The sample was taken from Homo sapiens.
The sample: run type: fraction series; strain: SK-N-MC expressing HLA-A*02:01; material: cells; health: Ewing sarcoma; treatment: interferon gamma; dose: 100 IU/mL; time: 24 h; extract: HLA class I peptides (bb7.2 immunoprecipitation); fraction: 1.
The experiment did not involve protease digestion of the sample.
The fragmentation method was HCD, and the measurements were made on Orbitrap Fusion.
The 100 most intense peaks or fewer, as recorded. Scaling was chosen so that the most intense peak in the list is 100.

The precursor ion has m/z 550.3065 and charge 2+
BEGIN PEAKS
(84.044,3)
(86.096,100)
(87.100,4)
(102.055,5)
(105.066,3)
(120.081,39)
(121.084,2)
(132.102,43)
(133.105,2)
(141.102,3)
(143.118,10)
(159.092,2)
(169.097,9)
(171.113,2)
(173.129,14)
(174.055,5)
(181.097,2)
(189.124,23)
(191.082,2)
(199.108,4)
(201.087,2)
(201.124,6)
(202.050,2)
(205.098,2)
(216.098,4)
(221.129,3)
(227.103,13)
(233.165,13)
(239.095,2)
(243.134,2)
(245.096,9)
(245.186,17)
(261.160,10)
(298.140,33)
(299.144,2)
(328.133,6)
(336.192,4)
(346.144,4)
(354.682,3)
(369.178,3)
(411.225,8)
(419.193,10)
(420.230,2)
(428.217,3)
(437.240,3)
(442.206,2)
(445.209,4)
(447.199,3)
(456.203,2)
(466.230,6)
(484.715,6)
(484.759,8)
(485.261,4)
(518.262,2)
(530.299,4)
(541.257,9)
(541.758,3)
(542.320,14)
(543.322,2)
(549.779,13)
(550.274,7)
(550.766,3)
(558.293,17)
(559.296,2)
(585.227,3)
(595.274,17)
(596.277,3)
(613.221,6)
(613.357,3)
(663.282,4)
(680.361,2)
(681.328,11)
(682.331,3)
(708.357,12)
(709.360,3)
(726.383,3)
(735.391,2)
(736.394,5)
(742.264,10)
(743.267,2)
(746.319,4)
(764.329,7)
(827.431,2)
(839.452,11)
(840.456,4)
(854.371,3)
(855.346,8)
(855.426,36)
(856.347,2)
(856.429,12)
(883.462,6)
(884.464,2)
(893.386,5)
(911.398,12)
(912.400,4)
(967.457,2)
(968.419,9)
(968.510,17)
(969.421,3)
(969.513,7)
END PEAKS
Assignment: FLPEAPAELL - 99%
Mods: none; Calculated monoisotopic mass: 1098.5961 Da; Precursor mass error: +2.1 ppm; Matched intensity: 60%; Species: Homo sapiens; Precursor neutral mass: 1098.598 Da; Order not fixed by the main ion series: F1-L2, P3-E4, P6-A7
Identified fragments: y1+ +L = 132.102; y2+ +L = 245.186; y5+ +PAE = 542.320; y6+ +A = 613.357; y8+ +PE = 839.452; b2+ +FL = 261.160; b5+ +PEA = 558.293; b7+ +PA = 726.383; b8+ +E = 855.426; b9+ +L = 968.510; a2+ = 233.165; a5+ = 530.299; a8+ = 827.431; int. AP-CO = 141.102; int. AP = 169.097; int. PE-CO = 199.108; int. EA = 201.087; int. PE = 227.103; int. EL = 243.134; int. PEA = 298.140; int. EAPA = 369.178; int. LPEA = 411.225; int. PEAPA = 466.230; int. PEAPAE = 595.274; immonium E-H2O = 84.044; immonium L/I = 86.096; immonium E = 102.055; immonium F = 120.081; immonium L/I iso1 = 87.100; immonium F iso1 = 121.084; y1+ iso1 = 133.105; int. PEA iso1 = 299.144; y5+ iso1 = 543.322; b5+ iso1 = 559.296; int. PEAPAE iso1 = 596.277; y8+ iso1 = 840.456; b8+ iso1 = 856.429; b9+ iso1 = 969.513